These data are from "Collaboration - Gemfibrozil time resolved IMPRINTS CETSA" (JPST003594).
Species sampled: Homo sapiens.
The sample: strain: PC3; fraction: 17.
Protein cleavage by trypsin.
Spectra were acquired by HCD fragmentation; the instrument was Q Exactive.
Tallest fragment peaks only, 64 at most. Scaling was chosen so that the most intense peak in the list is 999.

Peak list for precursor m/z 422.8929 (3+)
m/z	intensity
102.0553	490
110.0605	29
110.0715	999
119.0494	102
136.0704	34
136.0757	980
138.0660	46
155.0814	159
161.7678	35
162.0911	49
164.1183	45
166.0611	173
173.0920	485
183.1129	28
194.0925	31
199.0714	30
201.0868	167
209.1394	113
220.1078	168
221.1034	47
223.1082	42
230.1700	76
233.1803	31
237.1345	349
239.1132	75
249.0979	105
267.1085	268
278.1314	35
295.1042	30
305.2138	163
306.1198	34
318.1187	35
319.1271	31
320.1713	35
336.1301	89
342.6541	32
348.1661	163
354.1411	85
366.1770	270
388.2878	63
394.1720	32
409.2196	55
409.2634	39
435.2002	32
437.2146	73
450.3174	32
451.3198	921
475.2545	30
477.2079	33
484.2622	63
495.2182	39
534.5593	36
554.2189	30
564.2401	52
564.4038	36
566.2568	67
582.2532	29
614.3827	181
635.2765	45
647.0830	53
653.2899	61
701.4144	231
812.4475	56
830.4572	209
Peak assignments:
y1 +K(+304.21) 451.3198
y2 +Y 614.3827
y3 +S 701.4144
y4 +E 830.4572
y5 2+ +H 484.2622
b2 +AE 201.0868
b4 +VH 437.2146
b5 +E 566.2568
b6 +S 653.2899
y4-H2O 812.4475
y5-H2O 2+ 475.2545
b6-H2O 635.2765
a2 173.0920
a4 409.2196
int VH-CO 209.1394
int VH 237.1345
int HE-CO 239.1132
int HE-H2O 249.0979
int HE 267.1085
int HES-H2O 336.1301
int EVH-H2O 348.1661
int HES 354.1411
int EVH 366.1770
int EVHE 495.2182
imm E 102.0553
imm H 110.0715
imm Y 136.0757
tag ion 305.2138
Likeliest peptide: AEVHESYK(+304.21) [secure, 99%]
Molecular formula: C50[13C]7H88N12[15N]2O18; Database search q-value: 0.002; Protein's organism: Homo sapiens; Residues the ladder does not order: A1-E2